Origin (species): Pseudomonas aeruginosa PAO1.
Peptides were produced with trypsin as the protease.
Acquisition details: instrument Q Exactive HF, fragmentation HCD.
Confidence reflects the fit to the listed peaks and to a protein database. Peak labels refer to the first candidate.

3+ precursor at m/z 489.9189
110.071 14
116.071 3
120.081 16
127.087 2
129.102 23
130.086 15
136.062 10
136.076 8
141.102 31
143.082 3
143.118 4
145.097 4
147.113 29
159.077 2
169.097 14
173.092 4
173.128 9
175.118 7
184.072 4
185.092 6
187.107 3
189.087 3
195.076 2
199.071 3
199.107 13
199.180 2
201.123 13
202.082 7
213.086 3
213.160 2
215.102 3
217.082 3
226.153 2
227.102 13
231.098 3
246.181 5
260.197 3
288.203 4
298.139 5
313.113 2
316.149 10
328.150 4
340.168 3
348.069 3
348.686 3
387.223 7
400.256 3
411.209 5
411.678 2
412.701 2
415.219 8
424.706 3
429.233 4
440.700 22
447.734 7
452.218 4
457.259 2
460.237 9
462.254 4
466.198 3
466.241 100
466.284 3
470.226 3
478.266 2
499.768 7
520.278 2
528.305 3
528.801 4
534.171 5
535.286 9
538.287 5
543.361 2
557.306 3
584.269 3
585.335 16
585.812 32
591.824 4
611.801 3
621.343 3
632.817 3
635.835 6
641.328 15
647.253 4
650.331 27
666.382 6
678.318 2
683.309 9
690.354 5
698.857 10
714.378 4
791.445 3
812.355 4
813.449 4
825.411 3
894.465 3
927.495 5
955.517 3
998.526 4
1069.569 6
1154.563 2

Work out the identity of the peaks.
y1	147.11
y2	246.18
y4	538.29
y5	666.38
y6	813.45
y7	927.50
y8	998.53
y8 2+	499.77
y9	1069.57
y9 2+	535.29
y10 2+	585.81
y11 2+	650.33
y12 2+	698.86
y12 3+	466.24
b2	169.10
b3	298.14
b5	470.23
y1-H2O	129.10
y1-NH3	130.09
y4-H2O	520.28
y11-H2O 2+	641.33
b5-H2O	452.22
a2	141.10
internal PET	328.15
internal PETAAN	584.27
imm. F	120.08
imm. Y	136.08

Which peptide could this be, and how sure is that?
APETAANFKEYVK
Confidence: confident, 99%
Competing matches: nothing close